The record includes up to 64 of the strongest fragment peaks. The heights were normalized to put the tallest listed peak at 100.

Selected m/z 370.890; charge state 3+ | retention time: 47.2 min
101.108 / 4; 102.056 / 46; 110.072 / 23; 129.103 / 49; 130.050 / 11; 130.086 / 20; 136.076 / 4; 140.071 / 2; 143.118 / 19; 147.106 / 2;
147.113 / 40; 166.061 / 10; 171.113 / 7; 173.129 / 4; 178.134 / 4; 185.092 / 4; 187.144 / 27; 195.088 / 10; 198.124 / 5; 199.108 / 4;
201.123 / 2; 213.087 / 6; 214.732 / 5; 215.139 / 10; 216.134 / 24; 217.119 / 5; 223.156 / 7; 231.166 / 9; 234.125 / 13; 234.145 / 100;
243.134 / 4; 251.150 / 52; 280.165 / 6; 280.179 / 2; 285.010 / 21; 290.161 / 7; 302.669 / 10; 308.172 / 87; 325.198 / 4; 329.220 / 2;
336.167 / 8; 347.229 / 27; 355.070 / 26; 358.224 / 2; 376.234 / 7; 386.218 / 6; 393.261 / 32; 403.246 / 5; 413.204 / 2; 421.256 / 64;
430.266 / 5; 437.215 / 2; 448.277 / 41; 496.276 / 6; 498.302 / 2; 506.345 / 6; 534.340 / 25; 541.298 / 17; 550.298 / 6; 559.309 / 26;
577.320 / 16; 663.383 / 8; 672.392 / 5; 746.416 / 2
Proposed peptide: LHGILETLSK - secure, 99%
Mods: none; Molecular formula: C50H87N13O15; Explained intensity: 80%; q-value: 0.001; Neutral mass: 1109.648 Da
Peak labels:
101.108 / 4 <imm. K>; 102.056 / 46 <imm. E>; 110.072 / 23 <imm. H>; 129.103 / 49 <y1-H2O>; 130.050 / 11 <none>; 130.086 / 20 <y1-NH3>; 136.076 / 4 <none>; 140.071 / 2 <none>; 143.118 / 19 <int GI-CO>; 147.106 / 2 <none>;
147.113 / 40 <y1>; 166.061 / 10 <none>; 171.113 / 7 <int GI>; 173.129 / 4 <int LS-CO>; 178.134 / 4 <none>; 185.092 / 4 <none>; 187.144 / 27 <int TL-CO>; 195.088 / 10 <int HG>; 198.124 / 5 <none>; 199.108 / 4 <none>;
201.123 / 2 <int LS>; 213.087 / 6 <none>; 214.732 / 5 <none>; 215.139 / 10 <int TL>; 216.134 / 24 <y2-H2O>; 217.119 / 5 <y2-NH3>; 223.156 / 7 <a2>; 231.166 / 9 <none>; 234.125 / 13 <none>; 234.145 / 100 <y2>;
243.134 / 4 <int LE>; 251.150 / 52 <b2>; 280.165 / 6 <none>; 280.179 / 2 <a3>; 285.010 / 21 <none>; 290.161 / 7 <b3-H2O>; 302.669 / 10 <none>; 308.172 / 87 <b3>; 325.198 / 4 <none>; 329.220 / 2 <y3-H2O>;
336.167 / 8 <none>; 347.229 / 27 <y3>; 355.070 / 26 <none>; 358.224 / 2 <none>; 376.234 / 7 <none>; 386.218 / 6 <none>; 393.261 / 32 <a4>; 403.246 / 5 <b4-H2O>; 413.204 / 2 <none>; 421.256 / 64 <b4>;
430.266 / 5 <y4-H2O>; 437.215 / 2 <none>; 448.277 / 41 <y4>; 496.276 / 6 <none>; 498.302 / 2 <none>; 506.345 / 6 <a5>; 534.340 / 25 <b5>; 541.298 / 17 <none>; 550.298 / 6 <none>; 559.309 / 26 <y5-H2O>;
577.320 / 16 <y5>; 663.383 / 8 <b6>; 672.392 / 5 <y6-H2O>; 746.416 / 2 <b7-H2O>

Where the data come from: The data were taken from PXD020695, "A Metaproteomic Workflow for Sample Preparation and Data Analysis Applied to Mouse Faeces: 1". Conditions of this sample: organism: mouse gut metagenome; material: faeces. Protein digestion was performed with trypsin. Data were collected with HCD fragmentation on Q Exactive HF.